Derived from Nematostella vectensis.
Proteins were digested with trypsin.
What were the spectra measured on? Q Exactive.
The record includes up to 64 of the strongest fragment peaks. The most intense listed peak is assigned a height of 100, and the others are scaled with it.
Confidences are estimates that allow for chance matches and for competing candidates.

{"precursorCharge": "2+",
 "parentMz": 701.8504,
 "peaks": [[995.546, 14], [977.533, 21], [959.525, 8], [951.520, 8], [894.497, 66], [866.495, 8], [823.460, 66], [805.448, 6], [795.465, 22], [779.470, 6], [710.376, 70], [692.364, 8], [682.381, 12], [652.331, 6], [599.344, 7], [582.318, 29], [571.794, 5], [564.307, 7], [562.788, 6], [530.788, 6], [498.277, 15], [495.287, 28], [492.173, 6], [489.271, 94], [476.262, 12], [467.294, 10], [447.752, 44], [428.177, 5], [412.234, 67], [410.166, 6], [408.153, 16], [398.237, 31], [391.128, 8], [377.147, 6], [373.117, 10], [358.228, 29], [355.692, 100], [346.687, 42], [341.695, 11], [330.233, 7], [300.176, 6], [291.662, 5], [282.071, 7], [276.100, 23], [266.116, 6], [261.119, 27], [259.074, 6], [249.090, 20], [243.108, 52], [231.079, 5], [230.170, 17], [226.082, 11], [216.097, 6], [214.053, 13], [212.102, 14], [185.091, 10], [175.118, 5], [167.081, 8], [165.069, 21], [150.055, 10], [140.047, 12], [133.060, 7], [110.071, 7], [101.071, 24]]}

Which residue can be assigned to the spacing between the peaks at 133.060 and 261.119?
Subtraction gives 128.059, which matches the residue mass of glutamine (Q) (128.059).

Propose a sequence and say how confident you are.
(+229.16)-QHSQLATM(+15.99)QN
ID confidence: 0.99

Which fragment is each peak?
101.071 → Q immonium
110.071 → H immonium
133.060 → y1
216.097 → internal SQ
230.170 → whole tag
231.079 → internal TM(+15.99)-18
243.108 → y2-18
249.090 → internal TM(+15.99)
261.119 → y2
276.100 → internal M(+15.99)Q
330.233 → a1
358.228 → b1
377.147 → internal TM(+15.99)Q
391.128 → y3-17
408.153 → y3
412.234 → b5^2+
447.752 → b6^2+
467.294 → a2
489.271 → b7-18^2+
492.173 → y4-17
495.287 → b2
498.277 → b7^2+
562.788 → b8-18^2+
564.307 → b3-18
571.794 → b8^2+
582.318 → b3
682.381 → a4
692.364 → b4-18
710.376 → b4
795.465 → a5
805.448 → b5-18
823.460 → b5
894.497 → b6
977.533 → b7-18
995.546 → b7

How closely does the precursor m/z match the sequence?
By calculation the m/z is 701.8510, which means an error of -0.8 ppm.

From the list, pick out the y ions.
y1, y2 and y3.

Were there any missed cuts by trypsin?
Zero missed sites.

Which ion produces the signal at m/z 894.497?
For m/z 894.497, the assignment is b6: the first 6 residues (QHSQLA), charge 1+.